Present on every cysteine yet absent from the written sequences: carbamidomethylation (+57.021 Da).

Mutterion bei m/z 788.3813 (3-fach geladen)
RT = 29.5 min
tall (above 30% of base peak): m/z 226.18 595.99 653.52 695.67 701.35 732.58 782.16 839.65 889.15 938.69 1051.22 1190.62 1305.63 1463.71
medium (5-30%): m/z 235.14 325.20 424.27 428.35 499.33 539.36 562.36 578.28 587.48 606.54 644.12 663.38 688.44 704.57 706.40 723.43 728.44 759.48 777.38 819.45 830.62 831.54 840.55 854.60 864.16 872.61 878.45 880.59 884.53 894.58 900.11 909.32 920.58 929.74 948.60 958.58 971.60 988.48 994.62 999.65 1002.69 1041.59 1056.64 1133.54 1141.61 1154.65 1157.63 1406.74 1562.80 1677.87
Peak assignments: 428.35 (y4); 499.33 (y5); 688.44 (y14 2+); 728.44 (y7); 884.53 (y9); 988.48 (b9); 999.65 (y10); 1041.59 (b10-H2O); 1056.64 (y11); 1157.63 (y12)
Sequence: ALQNQGYNVAM[Oxidation]TGDGVNDAPALK [fairly confident]
Mods: oxidation on M11; Chemical formula: C99H159N29O36S; Calculated mass: 2362.1223 Da; Error: -0.1 ppm; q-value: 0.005; Residues whose order the peaks leave open: A1-V9, A10-M11, G15-V16, N17-D18, P20-K23

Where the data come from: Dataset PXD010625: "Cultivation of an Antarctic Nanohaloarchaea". Protease: trypsin. Run on Orbitrap Fusion Lumos. The fragment scans are low resolution (about ±0.5 m/z).